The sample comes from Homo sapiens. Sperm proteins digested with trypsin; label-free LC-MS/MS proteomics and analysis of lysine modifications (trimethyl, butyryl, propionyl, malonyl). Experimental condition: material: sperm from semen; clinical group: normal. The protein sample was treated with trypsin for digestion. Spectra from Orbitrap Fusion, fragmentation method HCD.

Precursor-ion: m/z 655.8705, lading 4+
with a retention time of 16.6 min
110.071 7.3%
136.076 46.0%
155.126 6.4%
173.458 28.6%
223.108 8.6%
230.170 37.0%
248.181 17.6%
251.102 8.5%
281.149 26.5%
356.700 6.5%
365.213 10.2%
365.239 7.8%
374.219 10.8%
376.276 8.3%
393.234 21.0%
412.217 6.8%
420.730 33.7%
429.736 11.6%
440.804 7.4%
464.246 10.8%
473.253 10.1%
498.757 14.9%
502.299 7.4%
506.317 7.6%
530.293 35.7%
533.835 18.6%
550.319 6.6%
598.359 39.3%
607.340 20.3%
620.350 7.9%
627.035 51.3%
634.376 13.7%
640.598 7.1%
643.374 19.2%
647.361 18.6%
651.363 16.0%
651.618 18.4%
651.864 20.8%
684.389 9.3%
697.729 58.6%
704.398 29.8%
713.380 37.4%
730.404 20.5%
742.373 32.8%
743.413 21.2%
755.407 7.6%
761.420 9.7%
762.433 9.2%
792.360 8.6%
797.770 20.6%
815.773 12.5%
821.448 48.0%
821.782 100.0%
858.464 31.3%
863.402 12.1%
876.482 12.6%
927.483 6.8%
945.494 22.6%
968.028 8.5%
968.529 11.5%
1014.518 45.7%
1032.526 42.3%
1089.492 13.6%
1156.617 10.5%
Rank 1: [+229.1629]-YHPDK[+229.1629]NPDEGEK[+229.1629]FK[+229.1629]
Reliability: 99%
Modified residues: a TMT 6/10/11-plex tag on the N-terminus, a TMT 6/10/11-plex tag on K5, a TMT 6/10/11-plex tag on K12 and a TMT 6/10/11-plex tag on K14
Molecular formula: C108[13C]16H190N24[15N]4O33
Theoretical neutral mass: 2619.4468 Da
Error: +2.3 ppm
Backbone bonds with an ion: 9 of 13
From protein: DnaJ homolog subfamily A member 4 (DNAJA4, Q8WW22)
Residues the ladder does not order: P3-D4, P7-D8, G10-E11, K12-F13
What each peak is:
110.071 H immonium
136.076 Y immonium
230.170 whole tag
365.239 a1
376.276 y1
393.234 b1
440.804 y3++
502.299 a2
506.317 y2-NH3
530.293 b2
533.835 y5++
550.319 b5++
598.359 y6++
607.340 b6++
627.035 y10+++
634.376 internal EK[+229.1629]F
651.363 p-H2O++++
651.618 p-NH3++++
651.864 p-NH3++++ 13C
684.389 internal PDK[+229.1629]N
697.729 y12+++
704.398 y8++
713.380 b8++
742.373 b4
743.413 y13+++
761.420 y9++